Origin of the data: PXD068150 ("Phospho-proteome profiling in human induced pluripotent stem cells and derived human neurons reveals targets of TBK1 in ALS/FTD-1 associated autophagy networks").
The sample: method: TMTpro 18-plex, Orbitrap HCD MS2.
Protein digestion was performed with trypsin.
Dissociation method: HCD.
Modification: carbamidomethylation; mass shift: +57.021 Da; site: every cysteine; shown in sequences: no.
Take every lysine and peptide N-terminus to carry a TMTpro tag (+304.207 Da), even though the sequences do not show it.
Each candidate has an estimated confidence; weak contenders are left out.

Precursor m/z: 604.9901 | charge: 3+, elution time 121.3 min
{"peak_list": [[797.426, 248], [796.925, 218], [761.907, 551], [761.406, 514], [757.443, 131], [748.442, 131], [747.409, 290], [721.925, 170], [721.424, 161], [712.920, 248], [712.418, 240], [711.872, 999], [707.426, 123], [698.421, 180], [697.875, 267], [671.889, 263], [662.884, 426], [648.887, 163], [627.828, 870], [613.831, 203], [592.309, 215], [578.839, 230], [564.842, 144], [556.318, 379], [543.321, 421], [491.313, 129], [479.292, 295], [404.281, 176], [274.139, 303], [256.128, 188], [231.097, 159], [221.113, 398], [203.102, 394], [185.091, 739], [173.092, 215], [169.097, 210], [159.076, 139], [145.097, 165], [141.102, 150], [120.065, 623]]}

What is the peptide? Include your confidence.
1) VSVQRT(ph)QAPAVATT (fairly high)

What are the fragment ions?
y1 120.065, internal AP-CO 141.102, internal AT-CO 145.097, internal AP 169.097, internal AT 173.092, y2-H2O 203.102, y2 221.113, y3-H2O 274.139, b1 404.281, b6-H3PO4 2+ 479.292, b2 491.313, b7-H3PO4 2+ 543.321, b8-H3PO4 2+ 578.839, b7 2+ 592.309, b8 2+ 627.828, b10-H3PO4 2+ 662.884, b10 2+ 711.872, b11-H3PO4 2+ 712.418, b11-H3PO4 2+ isotope 712.920, b11 2+ 761.406, b11 2+ isotope 761.907, b12 2+ 796.925, b12 2+ isotope 797.426

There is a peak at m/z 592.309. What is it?
The peak at m/z 592.309 is b7 2+: the first 7 residues (VSVQRTQ), charge 2+.

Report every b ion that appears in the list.
b1, b2, b7, b8, b10, b11 and b12.

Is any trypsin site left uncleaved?
1 found, after R5.

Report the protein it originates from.
Small ribosomal subunit protein uS5 (RPS2, P15880), residues 280 to 293.